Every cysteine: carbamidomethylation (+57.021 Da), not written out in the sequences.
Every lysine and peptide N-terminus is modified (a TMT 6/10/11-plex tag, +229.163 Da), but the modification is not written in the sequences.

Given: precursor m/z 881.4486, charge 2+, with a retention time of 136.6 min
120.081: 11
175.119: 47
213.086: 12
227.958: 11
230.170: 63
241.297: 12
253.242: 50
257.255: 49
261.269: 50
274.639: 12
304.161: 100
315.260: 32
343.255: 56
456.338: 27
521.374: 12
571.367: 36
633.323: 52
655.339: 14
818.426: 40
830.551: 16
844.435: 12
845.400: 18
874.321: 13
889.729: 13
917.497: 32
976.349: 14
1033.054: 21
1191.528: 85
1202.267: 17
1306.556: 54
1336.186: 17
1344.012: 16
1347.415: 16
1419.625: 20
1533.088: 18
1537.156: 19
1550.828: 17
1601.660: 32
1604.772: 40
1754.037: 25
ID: LIN[+0.9840]CSVPDTIDER
Certainty: high, 99%
Lower-ranked matches: none
Error: +0.5 ppm; Intensity explained: 54%; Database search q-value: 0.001; Source protein: Plastin-3 (MGAL_10B016256, A0A8B6C763); Residues: 166-178; Taxon: Mytilus galloprovincialis; Precursor neutral mass: 1760.883 Da; Order not fixed by the main ion series: C4-S5, P7-D8, T9-D11
Annotation:
304.16 → y(2)
1191.53 → y(10)
230.17 → cleaved tag
343.26 → b(1)
1306.56 → y(11)
633.32 → y(5)
175.12 → y(1)
818.43 → b(5)
571.37 → b(3)
917.50 → b(6)
315.26 → a(1)
456.34 → b(2)
845.40 → y(7)
213.09 → int PD

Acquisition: Sample from Mytilus galloprovincialis. The proteins were cleaved with trypsin. Spectra were acquired on LTQ Orbitrap Elite.